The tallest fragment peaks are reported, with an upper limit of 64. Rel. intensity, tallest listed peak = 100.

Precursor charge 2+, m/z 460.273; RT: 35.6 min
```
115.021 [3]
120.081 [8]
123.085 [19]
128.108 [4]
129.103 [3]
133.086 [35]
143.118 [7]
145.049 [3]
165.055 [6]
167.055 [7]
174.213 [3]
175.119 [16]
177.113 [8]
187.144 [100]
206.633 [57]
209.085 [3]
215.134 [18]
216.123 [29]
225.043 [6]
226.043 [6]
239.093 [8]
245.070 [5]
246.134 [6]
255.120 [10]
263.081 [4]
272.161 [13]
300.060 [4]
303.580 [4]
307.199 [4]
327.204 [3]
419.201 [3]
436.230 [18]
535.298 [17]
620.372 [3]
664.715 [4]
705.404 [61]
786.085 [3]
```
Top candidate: TIGIVGFGR (confident)
Elemental formula: C42H70N12O11 | Calculated monoisotopic mass: 918.5287 Da | Bonds covered: 5 of 8 | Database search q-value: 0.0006 | Protein: Glyoxylate reductase (gyaR, Q8U3Y2) | Protein positions: 152-160 | Order taken from the database: T1-I2, G6-G8
Identified fragments: {"120.081": "imm F", "175.119": "y1", "187.144": "a2", "272.161": "b3", "327.204": "int. GIVG", "419.201": "y4-NH3", "436.230": "y4", "535.298": "y5", "705.404": "y7"}

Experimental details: The sample originates from Pyrococcus furiosus. Recorded for this sample: strain: HisOnly; material: His-tag affinity eluate from cell lysate; genotype: plasmid expressing 6xHis-tag only; treatment: pulldown bait: His-tag only (control); time: 12 hours growth; medium: half-strength SME with yeast extract, peptone, pyruvate; setting: 95 °C, anaerobic. Digestion protease: trypsin. Run on Q Exactive HF.